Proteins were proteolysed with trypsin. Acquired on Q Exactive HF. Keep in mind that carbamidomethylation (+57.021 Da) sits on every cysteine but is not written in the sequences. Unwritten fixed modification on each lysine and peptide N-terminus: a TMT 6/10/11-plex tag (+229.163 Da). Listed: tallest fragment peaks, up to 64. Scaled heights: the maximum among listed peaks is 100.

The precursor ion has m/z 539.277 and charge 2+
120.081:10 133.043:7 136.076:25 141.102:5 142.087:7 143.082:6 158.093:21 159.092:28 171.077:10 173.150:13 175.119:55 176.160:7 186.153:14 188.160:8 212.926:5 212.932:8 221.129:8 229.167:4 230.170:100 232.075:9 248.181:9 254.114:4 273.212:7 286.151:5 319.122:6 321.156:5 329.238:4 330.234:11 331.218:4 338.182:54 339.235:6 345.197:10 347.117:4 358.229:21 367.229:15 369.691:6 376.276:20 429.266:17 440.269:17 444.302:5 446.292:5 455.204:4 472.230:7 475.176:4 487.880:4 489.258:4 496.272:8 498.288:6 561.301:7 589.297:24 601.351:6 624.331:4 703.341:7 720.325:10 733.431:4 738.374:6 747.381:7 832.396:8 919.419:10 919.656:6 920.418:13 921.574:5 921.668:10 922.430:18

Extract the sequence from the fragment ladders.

The 2+ precursor ion, m/z 539.277, has neutral mass 1076.539 Da.

The y series is read from the C-terminus and starts from water plus a proton (19.018):
y1 175.119: +156.101 = R
y(n) 489.258: +314.139 = a gap (could be Q + W, in either order)
y(n) 720.325: +231.067 = a gap (could be A + C(+57.02), in either order)
From the last y ion to the whole peptide (MH+): 357.22 = Q with the terminal +229.16

b-ion ladder, read starting at the N-terminus, from a single proton (1.007):
b1 358.229: +357.222 = Q with the terminal +229.16
b2 429.266: +71.037 = A
b3 589.297: +160.031 = C(+57.02)
b5 832.396: +243.099 = a gap (could be D + Q, or E + N, or G + W, in either order)
Between the last b ion and the whole peptide (MH+ - H2O): 227.14 = a gap (could be A + R, or L/I + N, or Q + V, in either order)

Between the cleavages of b 832.396 and y 175.119, by the precursor mass: 71.04 = A

So far the sequence reads QAC<243.099>AR, with masses in place of the unread parts.

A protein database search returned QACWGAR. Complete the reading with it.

243.099 = WG (calculated 243.101)
Peptide mass: 1076.539 Da (calculated).

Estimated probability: 99%
Peak annotations: 133.043 -> imm(C(cam)), 158.093 -> y1-NH3, 159.092 -> imm(W), 175.119 -> y1, 230.170 -> tag ion, 286.151 -> y3-NH3, 330.234 -> a1, 358.229 -> b1, 429.266 -> b2, 472.230 -> y4-NH3, 475.176 -> internal-ACWG, 489.258 -> y4, 561.301 -> a3, 589.297 -> b3, 720.325 -> y6, 832.396 -> b5